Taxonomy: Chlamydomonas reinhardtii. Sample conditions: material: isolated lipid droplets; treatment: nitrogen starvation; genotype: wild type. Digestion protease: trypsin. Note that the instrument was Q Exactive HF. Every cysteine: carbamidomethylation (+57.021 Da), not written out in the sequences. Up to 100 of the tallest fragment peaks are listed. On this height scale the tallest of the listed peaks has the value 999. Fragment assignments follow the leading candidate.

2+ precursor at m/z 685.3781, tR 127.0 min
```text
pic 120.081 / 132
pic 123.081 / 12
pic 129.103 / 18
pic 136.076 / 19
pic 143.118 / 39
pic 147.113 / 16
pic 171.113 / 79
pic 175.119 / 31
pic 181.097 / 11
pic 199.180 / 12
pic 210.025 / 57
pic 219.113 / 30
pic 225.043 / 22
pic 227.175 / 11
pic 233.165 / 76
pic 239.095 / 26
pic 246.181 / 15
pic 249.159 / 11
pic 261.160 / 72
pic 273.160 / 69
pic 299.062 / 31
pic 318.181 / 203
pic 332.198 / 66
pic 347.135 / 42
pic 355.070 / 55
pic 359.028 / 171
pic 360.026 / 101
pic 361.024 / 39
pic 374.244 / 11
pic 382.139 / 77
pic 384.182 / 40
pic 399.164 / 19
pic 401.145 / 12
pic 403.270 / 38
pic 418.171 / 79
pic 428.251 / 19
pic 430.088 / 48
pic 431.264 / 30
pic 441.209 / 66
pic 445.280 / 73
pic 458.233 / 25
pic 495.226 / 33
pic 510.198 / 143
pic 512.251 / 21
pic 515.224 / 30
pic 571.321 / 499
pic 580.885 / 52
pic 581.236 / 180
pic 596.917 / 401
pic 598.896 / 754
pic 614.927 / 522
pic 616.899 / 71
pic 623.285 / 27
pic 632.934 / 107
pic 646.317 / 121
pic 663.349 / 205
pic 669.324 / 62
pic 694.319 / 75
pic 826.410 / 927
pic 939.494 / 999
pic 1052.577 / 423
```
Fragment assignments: 147.113 is y1, 246.181 is y2, 445.280 is y4, 663.349 is y5, 826.410 is y6, 939.494 is y7, 1052.577 is y8, 171.113 is b2, 318.181 is b3, 431.264 is b4, 129.103 is y1-H2O, 428.251 is y4-NH3, 646.317 is y5-NH3, 143.118 is a2, 403.270 is a4, 199.180 is LI-CO internal, 219.113 is AF internal, 227.175 is LI internal, 233.165 is FL-CO internal, 261.160 is FL internal, 332.198 is AFL internal, 347.135 is W[+31.9898]Q internal, 374.244 is FLI internal, 382.139 is YW[+31.9898] internal, 418.171 is W[+31.9898]QA internal, 495.226 is IYW[+31.9898] internal, 510.198 is YW[+31.9898]Q internal, 581.236 is YW[+31.9898]QA internal, 623.285 is IYW[+31.9898]Q internal, 120.081 is Imm-F, 136.076 is Imm-Y
Ranking:
1) VAFLIYW[+31.9898]QAVK - very likely
PTMs: dioxidation on W7
Share of listed intensity explained: 55%
Bonds covered: 8 of 10
Protein: DUF1365-domain-containing protein (CHLRE_06g269300v5, A0A2K3DN87)
Position in protein: 215-225
Organism: Chlamydomonas reinhardtii
Measured neutral mass: 1368.742 Da